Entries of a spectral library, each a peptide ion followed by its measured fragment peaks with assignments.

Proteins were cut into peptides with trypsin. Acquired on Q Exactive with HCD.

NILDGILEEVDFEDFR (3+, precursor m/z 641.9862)
136.076: 48
143.118: 18
147.113: 28
155.118: 10
159.113: 32
173.129: 8
175.119: 31 = y1
183.113: 38
183.149: 8
187.108: 23
187.144: 8
197.128: 10
199.181: 23 = internal-IL-28
200.139: 96 = a2
201.123: 43 = internal-LD-28
215.139: 22 = internal-LE-28
227.175: 10 = internal-IL
228.134: 47 = b2
229.118: 24 = internal-LD
235.107: 18
243.134: 26 = internal-LE
259.092: 10 = internal-EE
260.197: 8
286.140: 29 = internal-LDG
322.187: 100 = y2
341.218: 7 = b3
437.215: 30 = y3
446.273: 21
566.258: 28 = y4
598.357: 8 = a6
626.352: 9 = b6
683.348: 10
698.392: 19
713.326: 44 = y5
828.351: 85 = y6
927.419: 37 = y7
932.516: 8
1056.464: 18 = y8
1185.509: 25 = y9
1298.592: 17 = y10
Probability: 99%

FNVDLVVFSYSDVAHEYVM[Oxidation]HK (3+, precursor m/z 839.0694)
186.123: 8 = internal-NV-28
201.123: 10 = internal-DL-28
214.118: 9 = internal-NV
217.097: 31
229.118: 23 = internal-DL
234.123: 12 = a2
245.091: 22 = b2-17
262.118: 100 = b2
266.161: 8 = y2-18
284.171: 14 = y2
316.165: 16
328.186: 42 = internal-VDL
329.145: 15 = internal-NVD
361.186: 11 = b3
427.254: 18 = internal-VDLV
431.208: 12 = y3
442.229: 8 = internal-NVDL
459.186: 12 = b4-17
476.213: 15 = b4
589.297: 10 = b5
693.337: 8 = y5
791.352: 11 = y13^2+
791.851: 12 = y13^2+ isotope
822.381: 8 = y6
825.456: 10
832.888: 9 = y14-64^2+
833.388: 11 = prec-17^3+
864.887: 15 = y14^2+
865.387: 21 = y14^2+ isotope
882.421: 8 = y15-64^2+
882.922: 12 = y15-64^2+ isotope
895.441: 9 = y7-64
914.420: 15 = y15^2+
914.922: 22 = y15^2+ isotope
959.439: 12 = y7
966.479: 10 = y8-64
1030.477: 12 = y8
1331.602: 9 = y11
1332.607: 9 = y11 isotope
1581.696: 9 = y13
Probability: 99%

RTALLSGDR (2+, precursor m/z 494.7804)
70.066: 45
72.081: 20
74.061: 6 = imm T
84.045: 5
84.081: 31
86.097: 42 = imm L/I
92.138: 5
110.072: 21
112.087: 25 = imm R-17
115.087: 8
116.071: 7
120.081: 4
129.102: 61
130.086: 7
140.082: 5
147.113: 11
157.108: 17 = y1-18
157.134: 8
158.092: 16 = y1-17
175.119: 100 = y1
200.139: 4
204.134: 5
213.134: 8
235.119: 7
273.119: 7 = y2-17
330.141: 5 = y3-17
417.172: 5 = y4-17
434.200: 5 = y4
442.277: 5 = b4
472.768: 10
485.775: 24 = prec-18^2+
486.268: 58 = prec-17^2+
547.283: 5 = y5
555.362: 9 = b5
731.402: 12 = y7
789.445: 5
797.415: 6 = b8-17
814.441: 31 = b8
832.451: 23 = y8
929.505: 7
Probability: 99%

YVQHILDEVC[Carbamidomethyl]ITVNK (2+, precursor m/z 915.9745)
129.102: 100 = y1-18
130.086: 24 = y1-17
136.075: 66 = imm Y
147.113: 45 = y1
173.128: 21
175.119: 31
183.113: 23
199.107: 32
201.123: 24
214.118: 55
226.118: 36
227.102: 45
228.134: 63
235.144: 29 = a2
244.129: 27 = y2-17
247.074: 34
249.097: 22
261.155: 58 = y2
271.139: 24
294.181: 35
297.155: 25
342.177: 37
360.158: 28
422.276: 28
443.176: 30
461.271: 40 = y4
500.261: 25 = a4
528.255: 46 = b4
641.339: 38 = b5
745.355: 50
900.466: 24
998.499: 23 = b8
1047.530: 38
1079.487: 25
1097.566: 24 = b9
1162.554: 24
1190.606: 34 = y10
1263.608: 49
1392.648: 21
1489.702: 99
Probability: 99%

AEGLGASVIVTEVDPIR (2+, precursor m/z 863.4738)
120.081: 17
129.102: 15
136.076: 8
141.102: 8
143.118: 10 = internal-GL-28
169.134: 8
171.113: 8 = internal-GL
173.092: 11 = a2
175.119: 31 = y1
197.128: 8
201.087: 29 = b2
201.123: 9 = internal-VT
228.134: 10 = internal-GLG
258.108: 62 = b3
299.171: 8 = internal-GLGA
339.166: 13
343.198: 20
368.229: 7 = y3-17
385.256: 100 = y3
410.203: 11 = b5-18
426.198: 7
471.257: 8
500.283: 8 = y4
568.272: 8 = b7-18
596.304: 11
599.353: 10 = y5
667.340: 10 = b8-18
706.352: 25
728.394: 11 = y6
807.400: 28
829.441: 38 = y7
920.483: 35
928.510: 55 = y8
1033.568: 24
1041.594: 85 = y9
1140.663: 29 = y10
1180.640: 13
1227.695: 58 = y11
1298.733: 18 = y12
1355.754: 58 = y13
Probability: 99%

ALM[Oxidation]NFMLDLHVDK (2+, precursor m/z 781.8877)
110.071: 57 = imm H
120.081: 74 = imm F
129.102: 79 = y1-18
130.086: 30 = y1-17
136.075: 47
147.113: 57 = y1
157.133: 100 = a2
175.119: 22
181.060: 45
185.128: 78 = b2
198.087: 22
207.113: 22
210.087: 39
217.064: 26
235.107: 49
237.134: 30 = internal-HV
238.082: 27
251.150: 26 = internal-LH
262.085: 70 = internal-M[Oxidation]N
262.139: 70 = y2
286.085: 26
332.163: 35 = b3
343.106: 33
361.207: 53 = y3
366.176: 24 = internal-DLH
409.153: 43 = internal-M[Oxidation]NF
498.266: 82 = y4
593.273: 23 = b5
610.301: 24
611.350: 67 = y5
709.369: 21
726.376: 56 = y6
839.460: 71 = y7
970.500: 96 = y8
991.511: 28
1055.508: 26
1086.605: 21
1117.572: 39 = y9
1231.613: 51 = y10
1232.616: 52 = y10 isotope
Probability: 99%